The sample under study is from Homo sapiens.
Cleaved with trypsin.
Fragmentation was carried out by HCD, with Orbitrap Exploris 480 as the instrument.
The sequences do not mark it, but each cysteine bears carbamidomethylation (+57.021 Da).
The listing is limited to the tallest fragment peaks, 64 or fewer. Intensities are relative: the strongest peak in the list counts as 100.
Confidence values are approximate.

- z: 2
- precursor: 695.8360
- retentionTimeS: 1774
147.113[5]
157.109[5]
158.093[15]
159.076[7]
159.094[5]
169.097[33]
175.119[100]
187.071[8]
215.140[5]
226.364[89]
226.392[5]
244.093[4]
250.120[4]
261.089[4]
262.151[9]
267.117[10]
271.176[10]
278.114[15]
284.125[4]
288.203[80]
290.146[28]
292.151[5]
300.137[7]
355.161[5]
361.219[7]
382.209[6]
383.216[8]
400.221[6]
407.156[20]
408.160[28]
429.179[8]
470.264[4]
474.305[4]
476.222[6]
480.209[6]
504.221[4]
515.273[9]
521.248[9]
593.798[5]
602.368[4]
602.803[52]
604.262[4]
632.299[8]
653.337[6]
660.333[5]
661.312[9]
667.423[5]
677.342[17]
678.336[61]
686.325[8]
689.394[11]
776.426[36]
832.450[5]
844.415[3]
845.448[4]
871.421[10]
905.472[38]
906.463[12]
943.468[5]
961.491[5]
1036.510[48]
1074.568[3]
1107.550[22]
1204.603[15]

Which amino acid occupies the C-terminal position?
Arginine, written R.

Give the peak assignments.
y1-H2O at 157.11, y1-NH3 at 158.09, a2 at 159.08, y1 at 175.12, b2 at 187.07, y2 at 262.15, b3 at 284.13, int PAM at 300.14, b4 at 355.16, y3 at 361.22, int EPAM at 429.18, y4 at 474.31, y11-H2O²⁺ at 593.80, y5 at 602.37, y11²⁺ at 602.80, y6 at 689.39, y7 at 776.43, y8 at 905.47, y9 at 1036.51, y10 at 1107.55, y11 at 1204.60

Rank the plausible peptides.
GEPAMESSQIVSR [0.99]

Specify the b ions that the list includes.
b2, b3 and b4.